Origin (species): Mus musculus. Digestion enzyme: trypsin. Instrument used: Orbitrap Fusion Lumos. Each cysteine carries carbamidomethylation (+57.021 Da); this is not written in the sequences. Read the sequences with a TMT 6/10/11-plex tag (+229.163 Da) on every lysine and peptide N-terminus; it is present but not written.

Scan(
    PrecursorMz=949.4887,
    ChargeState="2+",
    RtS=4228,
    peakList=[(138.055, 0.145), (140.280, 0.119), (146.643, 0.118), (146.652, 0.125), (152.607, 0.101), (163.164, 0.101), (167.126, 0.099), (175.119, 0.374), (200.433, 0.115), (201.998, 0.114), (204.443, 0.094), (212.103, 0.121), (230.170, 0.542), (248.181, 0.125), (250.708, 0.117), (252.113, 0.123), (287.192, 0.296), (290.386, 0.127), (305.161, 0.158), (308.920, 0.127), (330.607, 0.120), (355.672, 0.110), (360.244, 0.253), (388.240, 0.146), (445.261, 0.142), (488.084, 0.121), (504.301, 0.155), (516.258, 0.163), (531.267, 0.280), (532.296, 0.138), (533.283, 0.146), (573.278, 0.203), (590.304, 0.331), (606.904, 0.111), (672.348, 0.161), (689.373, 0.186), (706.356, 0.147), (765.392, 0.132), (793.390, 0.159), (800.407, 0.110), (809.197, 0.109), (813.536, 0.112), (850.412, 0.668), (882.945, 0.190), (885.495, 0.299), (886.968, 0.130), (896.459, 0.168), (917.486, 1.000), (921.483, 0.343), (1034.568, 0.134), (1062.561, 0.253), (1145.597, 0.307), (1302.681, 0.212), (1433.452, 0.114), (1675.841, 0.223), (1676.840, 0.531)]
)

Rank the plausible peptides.
GTGSSSSGVLM(+15.99)VGPNFR [99%]

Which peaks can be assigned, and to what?
parent-CH4SO++ (917.486), b8 (850.412), cleaved tag (230.170), y1 (175.119), y5 (590.304), b11-CH4SO (1145.597), y8-CH4SO (885.495), b1 (287.192), a2 (360.244), b10 (1062.561), y13-CH4SO (1302.681), y5-NH3 (573.278), y6 (689.373), y4-NH3 (516.258), y6-NH3 (672.348), b7 (793.390), y2-NH3 (305.161), a4 (504.301), b6 (706.356), b2 (388.240), y4 (533.283), b3 (445.261), b4 (532.296), a10 (1034.568), a7 (765.392)

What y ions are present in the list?
y1, y4, y5 and y6.